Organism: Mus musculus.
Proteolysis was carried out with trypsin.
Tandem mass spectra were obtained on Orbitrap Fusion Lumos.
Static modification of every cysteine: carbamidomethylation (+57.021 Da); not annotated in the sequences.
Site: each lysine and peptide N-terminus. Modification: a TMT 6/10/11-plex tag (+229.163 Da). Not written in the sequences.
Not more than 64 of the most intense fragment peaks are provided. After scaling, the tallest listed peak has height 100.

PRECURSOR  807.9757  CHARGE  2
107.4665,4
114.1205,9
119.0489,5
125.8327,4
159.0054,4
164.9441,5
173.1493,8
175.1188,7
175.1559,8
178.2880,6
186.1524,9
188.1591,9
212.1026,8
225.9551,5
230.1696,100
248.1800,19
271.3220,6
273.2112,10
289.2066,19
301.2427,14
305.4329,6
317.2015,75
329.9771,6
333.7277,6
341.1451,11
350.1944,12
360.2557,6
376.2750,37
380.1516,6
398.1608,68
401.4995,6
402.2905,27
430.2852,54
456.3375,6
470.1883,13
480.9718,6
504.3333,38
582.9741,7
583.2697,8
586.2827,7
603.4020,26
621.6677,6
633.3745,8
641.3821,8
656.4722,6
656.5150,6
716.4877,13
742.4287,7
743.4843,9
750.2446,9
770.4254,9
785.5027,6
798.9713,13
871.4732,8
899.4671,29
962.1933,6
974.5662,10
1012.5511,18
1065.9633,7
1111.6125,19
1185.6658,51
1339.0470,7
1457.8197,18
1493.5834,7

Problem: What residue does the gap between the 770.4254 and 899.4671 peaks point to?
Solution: Gap 129.0417: glutamate (E), residue mass 129.0426.

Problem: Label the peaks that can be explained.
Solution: 212.1026 int PN | 230.1696 cleaved tag | 289.2066 a1 | 317.2015 b1 | 341.1451 int PNE | 376.2750 y1 | 402.2905 a2 | 430.2852 b2 | 470.1883 int PNEE | 504.3333 y2 | 583.2697 int PNEEI | 603.4020 y3 | 641.3821 b4 | 716.4877 y4 | 742.4287 a5 | 770.4254 b5 | 798.9713 prec-H2O++ | 871.4732 a6 | 899.4671 b6 | 974.5662 y6 | 1012.5511 b7 | 1111.6125 b8 | 1185.6658 y8

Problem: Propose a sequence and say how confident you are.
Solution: SLPNEEIVQK
How sure: 99%

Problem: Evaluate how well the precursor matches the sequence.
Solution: Compared with the calculated m/z (807.9770), the error amounts to -1.6 ppm.

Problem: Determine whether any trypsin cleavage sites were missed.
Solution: The peptide contains none.